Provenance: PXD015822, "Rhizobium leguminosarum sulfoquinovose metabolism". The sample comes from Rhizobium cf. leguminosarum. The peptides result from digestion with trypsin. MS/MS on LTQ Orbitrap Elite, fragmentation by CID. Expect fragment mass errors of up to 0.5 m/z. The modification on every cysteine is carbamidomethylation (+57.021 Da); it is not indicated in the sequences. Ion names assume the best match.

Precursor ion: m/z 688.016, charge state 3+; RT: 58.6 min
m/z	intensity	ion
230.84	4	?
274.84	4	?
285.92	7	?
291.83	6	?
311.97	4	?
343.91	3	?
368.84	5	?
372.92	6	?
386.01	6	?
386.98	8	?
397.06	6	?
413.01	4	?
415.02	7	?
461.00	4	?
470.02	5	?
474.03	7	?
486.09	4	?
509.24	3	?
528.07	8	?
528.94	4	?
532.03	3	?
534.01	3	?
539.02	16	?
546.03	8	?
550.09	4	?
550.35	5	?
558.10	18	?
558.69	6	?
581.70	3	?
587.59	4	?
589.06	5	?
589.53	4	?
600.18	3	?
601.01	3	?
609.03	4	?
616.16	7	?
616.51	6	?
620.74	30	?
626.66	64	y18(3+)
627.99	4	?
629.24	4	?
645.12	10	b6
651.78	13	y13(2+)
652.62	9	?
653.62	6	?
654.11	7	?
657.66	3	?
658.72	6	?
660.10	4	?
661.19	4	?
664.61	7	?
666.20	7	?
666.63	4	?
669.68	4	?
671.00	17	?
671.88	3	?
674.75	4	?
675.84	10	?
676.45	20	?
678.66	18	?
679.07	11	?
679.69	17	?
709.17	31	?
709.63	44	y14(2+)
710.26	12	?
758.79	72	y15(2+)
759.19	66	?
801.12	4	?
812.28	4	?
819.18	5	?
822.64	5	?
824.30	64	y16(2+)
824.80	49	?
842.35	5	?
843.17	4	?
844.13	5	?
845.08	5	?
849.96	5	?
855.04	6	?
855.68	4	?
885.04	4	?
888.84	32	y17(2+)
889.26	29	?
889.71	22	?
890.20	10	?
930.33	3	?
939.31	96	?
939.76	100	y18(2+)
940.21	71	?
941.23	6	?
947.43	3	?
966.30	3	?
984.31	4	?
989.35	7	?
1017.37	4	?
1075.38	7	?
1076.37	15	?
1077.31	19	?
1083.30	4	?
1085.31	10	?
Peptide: AITEMVDADTGEVVVEAGKK - 99%